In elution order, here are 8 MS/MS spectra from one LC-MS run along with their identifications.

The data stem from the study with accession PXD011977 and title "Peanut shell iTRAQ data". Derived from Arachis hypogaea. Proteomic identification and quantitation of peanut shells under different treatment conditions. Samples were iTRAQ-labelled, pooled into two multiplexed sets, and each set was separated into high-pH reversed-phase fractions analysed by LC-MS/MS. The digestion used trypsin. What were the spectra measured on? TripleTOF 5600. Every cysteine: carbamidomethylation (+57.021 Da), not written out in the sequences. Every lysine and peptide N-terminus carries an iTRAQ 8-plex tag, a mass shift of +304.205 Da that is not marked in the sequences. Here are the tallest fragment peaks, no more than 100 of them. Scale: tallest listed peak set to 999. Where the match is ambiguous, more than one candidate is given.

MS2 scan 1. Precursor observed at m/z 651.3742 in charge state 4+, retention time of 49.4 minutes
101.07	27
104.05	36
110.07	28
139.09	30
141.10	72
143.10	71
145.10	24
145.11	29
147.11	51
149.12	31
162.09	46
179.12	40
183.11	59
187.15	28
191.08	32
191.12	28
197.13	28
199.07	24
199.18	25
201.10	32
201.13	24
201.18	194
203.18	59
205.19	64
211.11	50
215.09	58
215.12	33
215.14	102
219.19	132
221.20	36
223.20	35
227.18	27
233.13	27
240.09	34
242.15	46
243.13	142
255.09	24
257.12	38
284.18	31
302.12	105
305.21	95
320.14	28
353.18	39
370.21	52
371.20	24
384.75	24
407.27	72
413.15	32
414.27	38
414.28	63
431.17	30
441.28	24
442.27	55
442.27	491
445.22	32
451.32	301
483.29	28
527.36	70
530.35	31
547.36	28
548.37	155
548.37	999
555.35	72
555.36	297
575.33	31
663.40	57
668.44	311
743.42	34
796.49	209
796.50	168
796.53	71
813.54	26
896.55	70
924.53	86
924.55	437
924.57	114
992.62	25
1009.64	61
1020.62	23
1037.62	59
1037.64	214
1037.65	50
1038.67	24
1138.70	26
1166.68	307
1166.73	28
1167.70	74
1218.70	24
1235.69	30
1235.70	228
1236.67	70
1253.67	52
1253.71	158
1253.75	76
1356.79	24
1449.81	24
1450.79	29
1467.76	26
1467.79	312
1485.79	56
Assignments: 548.37: y2, 442.27: b1, 924.55: b5, 1467.79: b10-H2O, 668.44: b3, 1166.68: b7, 451.32: y1, 555.36: b2, 1235.70: b8-H2O, 1037.64: b6, 796.50: b4, 1253.71: b8, 243.13: int(LE), 305.21: tag ion, 896.55: a5, 527.36: a2, 1009.64: a6, 663.40: y3, 370.21: int(LQQ), 242.15: int(LQ), 257.12: int(QQ), 104.05: M immonium, 575.33: b7-NH3²⁺, 483.29: int(ILQQ), 110.07: H immonium, 227.18: int(IL), 101.07: Q immonium, 199.18: int(IL-CO)
Call: HILQQLESMTIIEVDPK
Match confidence: 0.99
Modified residues: only the fixed ones; Precursor neutral mass: 2601.468 Da

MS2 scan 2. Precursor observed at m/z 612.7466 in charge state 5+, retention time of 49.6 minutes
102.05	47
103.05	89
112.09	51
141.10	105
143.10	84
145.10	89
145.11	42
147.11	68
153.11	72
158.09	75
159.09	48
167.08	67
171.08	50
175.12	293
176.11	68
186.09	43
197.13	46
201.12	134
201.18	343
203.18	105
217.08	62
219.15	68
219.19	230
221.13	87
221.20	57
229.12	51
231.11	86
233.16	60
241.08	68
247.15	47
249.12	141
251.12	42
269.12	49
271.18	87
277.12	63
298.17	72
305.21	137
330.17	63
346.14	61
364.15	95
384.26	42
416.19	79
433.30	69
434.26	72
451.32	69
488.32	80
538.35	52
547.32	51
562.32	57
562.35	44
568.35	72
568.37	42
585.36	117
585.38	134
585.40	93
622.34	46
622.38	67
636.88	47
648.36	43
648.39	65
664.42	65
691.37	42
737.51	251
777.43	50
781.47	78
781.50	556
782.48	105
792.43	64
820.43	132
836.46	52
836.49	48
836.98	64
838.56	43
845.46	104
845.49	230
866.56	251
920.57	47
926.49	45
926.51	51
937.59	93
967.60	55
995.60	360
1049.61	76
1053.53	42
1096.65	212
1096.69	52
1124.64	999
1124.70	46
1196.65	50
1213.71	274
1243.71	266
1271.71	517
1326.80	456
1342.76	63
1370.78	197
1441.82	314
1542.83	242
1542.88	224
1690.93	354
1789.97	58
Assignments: 1124.64: b4, 781.50: y7, 1271.71: b5, 1326.80: y11, 995.60: b3, 1441.82: y12, 175.12: y1, 1213.71: y10, 1243.71: a5, 737.51: b1, 866.56: b2, 1542.88: y13, 1096.65: a4, 1370.78: b6, 249.12: int(FT), 305.21: tag ion, 585.38: y5, 201.12: int(SL), 845.46: y14²⁺, 364.15: int(FTD), 937.59: y8, 271.18: y2-NH3, 221.13: int(FT-CO), 231.11: int(FT-H2O), 488.32: y4, 1049.61: y9-NH3, 158.09: y1-NH3, 568.35: y5-NH3, 330.17: int(TDI), 277.12: int(EF), 217.08: int(TD), 967.60: a3, 836.46: y14-H2O²⁺, 112.09: R-NH3 immonium, 229.12: int(DI), 102.05: E immonium, 920.57: y8-NH3, 197.13: int(PV), 838.56: a2, 384.26: y3-NH3
Call: KEEEFVFTDIFERPVPSLLR
Match confidence: 0.99
Modified residues: only the fixed ones; Precursor neutral mass: 3058.697 Da

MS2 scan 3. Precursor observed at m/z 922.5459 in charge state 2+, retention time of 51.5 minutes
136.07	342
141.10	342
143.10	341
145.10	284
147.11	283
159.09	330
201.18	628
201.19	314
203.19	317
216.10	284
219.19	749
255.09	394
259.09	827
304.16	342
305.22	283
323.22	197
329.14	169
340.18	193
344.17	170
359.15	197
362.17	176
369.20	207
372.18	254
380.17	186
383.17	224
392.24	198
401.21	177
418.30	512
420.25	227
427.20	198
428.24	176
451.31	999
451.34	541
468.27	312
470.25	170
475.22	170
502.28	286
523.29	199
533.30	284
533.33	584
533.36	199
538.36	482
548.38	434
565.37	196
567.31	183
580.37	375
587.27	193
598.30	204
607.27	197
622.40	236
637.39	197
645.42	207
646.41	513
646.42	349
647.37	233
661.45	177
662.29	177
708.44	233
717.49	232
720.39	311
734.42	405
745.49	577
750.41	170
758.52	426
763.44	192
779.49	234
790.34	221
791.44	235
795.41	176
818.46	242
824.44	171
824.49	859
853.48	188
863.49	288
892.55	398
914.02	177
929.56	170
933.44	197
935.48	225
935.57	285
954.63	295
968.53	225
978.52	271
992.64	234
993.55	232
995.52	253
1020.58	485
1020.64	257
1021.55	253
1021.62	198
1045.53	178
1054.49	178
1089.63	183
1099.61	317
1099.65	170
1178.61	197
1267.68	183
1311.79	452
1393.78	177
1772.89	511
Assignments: 451.31: y1, 824.49: y4, 533.33: b2, 745.49: b4, 646.41: b3, 418.30: b1, 1311.79: y8, 892.55: b5, 580.37: y2, 1099.61: y6, 468.27: y5-NH3²⁺, 647.37: y8-H2O²⁺, 717.49: a4, 1393.78: b9, 914.02: parent-NH3²⁺, 1099.65: b7-H2O
Call: LDLVFQPFEK
Match confidence: 0.99
Modified residues: only the fixed ones; Precursor neutral mass: 1843.077 Da

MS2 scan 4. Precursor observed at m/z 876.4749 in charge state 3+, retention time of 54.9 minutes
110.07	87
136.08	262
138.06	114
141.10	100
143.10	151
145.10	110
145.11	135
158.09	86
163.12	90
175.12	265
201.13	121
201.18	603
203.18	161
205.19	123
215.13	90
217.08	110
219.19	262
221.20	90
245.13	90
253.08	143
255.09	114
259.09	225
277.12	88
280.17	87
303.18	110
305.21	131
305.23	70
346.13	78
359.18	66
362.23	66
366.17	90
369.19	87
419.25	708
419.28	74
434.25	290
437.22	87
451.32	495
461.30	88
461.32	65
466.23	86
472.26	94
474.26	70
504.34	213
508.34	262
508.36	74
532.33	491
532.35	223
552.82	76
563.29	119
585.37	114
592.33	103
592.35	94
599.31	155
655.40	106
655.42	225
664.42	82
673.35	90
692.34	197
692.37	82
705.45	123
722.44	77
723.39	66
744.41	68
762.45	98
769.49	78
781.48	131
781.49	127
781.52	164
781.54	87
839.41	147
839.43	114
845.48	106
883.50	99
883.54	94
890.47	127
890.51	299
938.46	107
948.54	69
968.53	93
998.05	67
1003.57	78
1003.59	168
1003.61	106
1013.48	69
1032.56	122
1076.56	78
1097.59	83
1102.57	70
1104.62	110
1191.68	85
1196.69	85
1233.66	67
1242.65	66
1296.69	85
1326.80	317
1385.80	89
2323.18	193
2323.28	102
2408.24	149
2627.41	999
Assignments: 2627.41: parent, 1326.80: y11, 434.25: b1, 175.12: y1, 692.34: b3, 2323.18: b17-NH3, 839.41: b4, 305.21: tag ion, 781.49: y7, 563.29: b2, 585.37: y5, 938.46: b5, 655.40: y11-NH3²⁺, 845.48: y14²⁺, 968.53: y16²⁺, 158.09: y1-NH3, 1196.69: y10-NH3, 1097.59: y18²⁺
Call: EEEFVFTDIFERPVPSLLR
Match confidence: 0.99
Modified residues: only the fixed ones; Precursor neutral mass: 2626.403 Da

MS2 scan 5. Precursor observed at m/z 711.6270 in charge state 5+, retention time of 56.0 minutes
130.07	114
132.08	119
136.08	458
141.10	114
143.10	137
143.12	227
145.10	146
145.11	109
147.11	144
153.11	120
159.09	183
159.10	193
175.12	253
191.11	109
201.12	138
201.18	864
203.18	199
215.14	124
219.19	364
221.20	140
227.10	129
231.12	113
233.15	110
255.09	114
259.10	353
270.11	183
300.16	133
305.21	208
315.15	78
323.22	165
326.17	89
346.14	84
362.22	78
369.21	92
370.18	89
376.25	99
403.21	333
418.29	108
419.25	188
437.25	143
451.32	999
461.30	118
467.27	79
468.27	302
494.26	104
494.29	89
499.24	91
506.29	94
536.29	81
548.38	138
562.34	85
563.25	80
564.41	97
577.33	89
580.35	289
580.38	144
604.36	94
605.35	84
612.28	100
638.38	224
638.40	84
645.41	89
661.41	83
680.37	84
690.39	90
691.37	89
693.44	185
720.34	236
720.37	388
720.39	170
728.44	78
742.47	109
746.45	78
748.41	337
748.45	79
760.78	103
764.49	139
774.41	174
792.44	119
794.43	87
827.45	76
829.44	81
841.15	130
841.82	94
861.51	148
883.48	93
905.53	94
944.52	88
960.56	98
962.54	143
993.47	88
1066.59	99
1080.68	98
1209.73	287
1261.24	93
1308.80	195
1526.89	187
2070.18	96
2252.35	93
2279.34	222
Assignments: 451.32: y1, 580.35: y2, 1209.73: b5, 2279.34: b15, 305.21: tag ion, 1308.80: b6, 1526.89: b8, 693.44: y3, 764.49: y4, 300.16: int(EVA), 841.15: b17³⁺, 1080.68: b4, 1261.24: b17²⁺, 690.39: b13³⁺, 326.17: int(DPL), 562.34: y2-H2O, 605.35: y14³⁺, 638.40: y9²⁺, 728.44: b7²⁺
Call: KLTEEVFAITGRDPLIEVAVALEK
Match confidence: 0.98
Modified residues: only the fixed ones; Precursor neutral mass: 3553.099 Da

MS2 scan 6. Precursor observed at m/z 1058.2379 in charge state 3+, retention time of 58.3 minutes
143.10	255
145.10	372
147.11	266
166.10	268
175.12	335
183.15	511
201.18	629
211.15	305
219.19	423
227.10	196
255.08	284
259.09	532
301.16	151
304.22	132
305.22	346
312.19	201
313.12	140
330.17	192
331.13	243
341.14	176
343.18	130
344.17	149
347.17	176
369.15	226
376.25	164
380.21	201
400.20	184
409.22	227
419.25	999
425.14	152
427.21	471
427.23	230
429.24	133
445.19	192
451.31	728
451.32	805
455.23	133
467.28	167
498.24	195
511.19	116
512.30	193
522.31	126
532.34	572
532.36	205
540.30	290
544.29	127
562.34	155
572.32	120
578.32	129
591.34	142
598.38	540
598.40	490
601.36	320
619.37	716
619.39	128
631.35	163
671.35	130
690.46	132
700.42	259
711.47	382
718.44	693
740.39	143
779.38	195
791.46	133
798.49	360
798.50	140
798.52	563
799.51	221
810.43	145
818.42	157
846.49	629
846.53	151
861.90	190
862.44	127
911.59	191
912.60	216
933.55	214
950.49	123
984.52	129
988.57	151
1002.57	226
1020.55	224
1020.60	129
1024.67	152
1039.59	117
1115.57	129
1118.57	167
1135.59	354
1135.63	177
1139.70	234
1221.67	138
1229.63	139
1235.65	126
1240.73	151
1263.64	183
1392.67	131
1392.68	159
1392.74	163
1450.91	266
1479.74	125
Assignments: 419.25: b1, 451.32: y1, 619.37: b3, 718.44: b4, 846.49: b5, 532.34: b2, 598.38: y2, 711.47: y3, 1135.59: b8, 601.36: b3-H2O, 540.30: int(PITDL), 1450.91: y10, 700.42: b4-H2O, 1139.70: y7, 1002.57: b7-H2O, 1020.55: b7, 912.60: y5 M+1, 312.19: int(PIT), 330.17: int(ITD), 911.59: y5, 1263.64: b9, 341.14: int(NEP), 1118.57: b8-NH3, 1392.68: b10, 1024.67: y6, 1240.73: y8, 798.50: y4, 1235.65: a9, 1479.74: b11
Call: NLSVQSSDQESNEPITDLLSLFK
Match confidence: 0.99
Modified residues: only the fixed ones; Precursor neutral mass: 3171.692 Da

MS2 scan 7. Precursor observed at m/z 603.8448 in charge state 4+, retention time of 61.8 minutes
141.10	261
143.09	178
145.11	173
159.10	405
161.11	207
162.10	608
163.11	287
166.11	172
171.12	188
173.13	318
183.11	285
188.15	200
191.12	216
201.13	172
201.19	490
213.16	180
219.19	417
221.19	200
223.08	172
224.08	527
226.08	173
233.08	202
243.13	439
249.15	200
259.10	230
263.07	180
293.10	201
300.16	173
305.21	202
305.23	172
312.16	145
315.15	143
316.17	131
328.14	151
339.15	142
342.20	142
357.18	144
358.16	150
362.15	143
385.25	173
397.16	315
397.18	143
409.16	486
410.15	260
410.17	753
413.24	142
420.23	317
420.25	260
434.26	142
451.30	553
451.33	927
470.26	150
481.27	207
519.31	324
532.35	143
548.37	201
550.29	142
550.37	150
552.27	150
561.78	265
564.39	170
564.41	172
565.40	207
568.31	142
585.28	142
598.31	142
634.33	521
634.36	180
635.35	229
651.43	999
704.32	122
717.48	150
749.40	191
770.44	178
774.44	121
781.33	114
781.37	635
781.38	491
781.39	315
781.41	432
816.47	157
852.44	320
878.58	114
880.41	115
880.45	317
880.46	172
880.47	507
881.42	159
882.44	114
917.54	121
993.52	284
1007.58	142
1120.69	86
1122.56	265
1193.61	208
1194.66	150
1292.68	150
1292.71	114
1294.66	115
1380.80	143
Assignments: 651.43: y3, 781.37: b4, 634.33: b3, 519.31: b2, 852.44: a5, 880.45: b5, 993.52: b6, 1122.56: b7, 1193.61: b8, 564.41: y2, 1292.68: b9, 1007.58: y6, 878.58: y5, 1120.69: y7
Call: DVDM[+15.9949]VIEAVIENISLK
Match confidence: 0.99
Modified residues: oxidation on M4; Precursor neutral mass: 2411.350 Da

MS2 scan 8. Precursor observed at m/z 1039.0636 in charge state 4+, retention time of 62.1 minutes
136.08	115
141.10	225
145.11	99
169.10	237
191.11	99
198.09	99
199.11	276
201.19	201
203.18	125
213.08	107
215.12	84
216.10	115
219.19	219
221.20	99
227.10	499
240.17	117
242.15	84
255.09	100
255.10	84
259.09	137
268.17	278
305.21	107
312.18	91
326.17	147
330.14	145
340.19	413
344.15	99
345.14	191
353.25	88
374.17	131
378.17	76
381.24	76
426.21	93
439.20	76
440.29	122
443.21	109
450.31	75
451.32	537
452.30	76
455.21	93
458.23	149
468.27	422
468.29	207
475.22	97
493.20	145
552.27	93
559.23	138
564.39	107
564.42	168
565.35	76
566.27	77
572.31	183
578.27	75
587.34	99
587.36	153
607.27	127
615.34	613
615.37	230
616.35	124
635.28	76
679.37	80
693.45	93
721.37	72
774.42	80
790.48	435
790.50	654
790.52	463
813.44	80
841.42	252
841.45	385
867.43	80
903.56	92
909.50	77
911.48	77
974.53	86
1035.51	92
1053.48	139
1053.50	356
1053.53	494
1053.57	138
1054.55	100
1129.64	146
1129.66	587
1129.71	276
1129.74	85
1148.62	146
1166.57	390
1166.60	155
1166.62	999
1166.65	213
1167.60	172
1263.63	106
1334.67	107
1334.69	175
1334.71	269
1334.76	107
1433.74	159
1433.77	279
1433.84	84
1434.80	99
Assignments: 790.50: y4, 615.34: b2, 1129.66: y7, 451.32: y1, 1053.53: b6, 468.27: b1, 340.19: int(LPE), 841.45: b4, 1433.77: b10, 1334.69: b9, 1167.60: b7 M+1, 1166.60: b7, 587.36: a2, 458.23: int(LSQE), 326.17: int(PDL), 374.17: int(FPE), 136.08: Y immonium, 305.21: tag ion, 564.39: y2, 1263.63: b8, 693.45: y3, 455.21: int(EPDL), 552.27: int(PEPDL), 1035.51: b6-H2O, 813.44: a4, 378.17: int(YVD), 452.30: y5²⁺, 565.35: y7²⁺
Call: YFPEPDLPAVILSQEYVDDIQSSLPELPEIK
Match confidence: 0.90
Modified residues: only the fixed ones; Precursor neutral mass: 4152.225 Da